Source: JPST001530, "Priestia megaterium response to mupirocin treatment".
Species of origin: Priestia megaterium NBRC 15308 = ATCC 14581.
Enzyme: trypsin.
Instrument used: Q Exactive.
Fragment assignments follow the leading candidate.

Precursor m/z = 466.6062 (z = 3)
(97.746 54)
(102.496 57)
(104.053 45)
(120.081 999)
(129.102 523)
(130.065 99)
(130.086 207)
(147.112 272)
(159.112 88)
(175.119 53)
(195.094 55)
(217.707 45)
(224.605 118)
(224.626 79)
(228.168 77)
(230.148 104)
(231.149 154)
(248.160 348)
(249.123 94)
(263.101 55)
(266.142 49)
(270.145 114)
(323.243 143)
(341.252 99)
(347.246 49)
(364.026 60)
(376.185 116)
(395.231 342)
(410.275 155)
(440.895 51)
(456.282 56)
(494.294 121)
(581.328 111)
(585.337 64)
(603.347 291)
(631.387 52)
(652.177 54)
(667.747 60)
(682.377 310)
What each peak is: 147.112 [y1], 248.160 [y2], 395.231 [y3], 494.294 [y4], 581.328 [y5], 682.377 [y6], 228.168 [b2], 341.252 [b3], 456.282 [b4], 603.347 [b5], 129.102 [y1-18], 130.086 [y1-17], 230.148 [y2-18], 323.243 [b3-18], 585.337 [b5-18], 249.123 [internal FT], 263.101 [internal DF], 376.185 [internal LDF], 120.081 [F immonium]
Hits:
1. KVLDFITSVFTK: 99%
Modifications: none | Chemical formula: C67H108N14O18 | Theoretical neutral mass: 1396.7966 Da | Mass error: +0.1 ppm | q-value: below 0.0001 | Source protein: Na+ dependent nucleoside transporter family protein (BG04_439, A0A0B6AKG4) | Organism: Priestia megaterium | Neutral mass: 1396.797 Da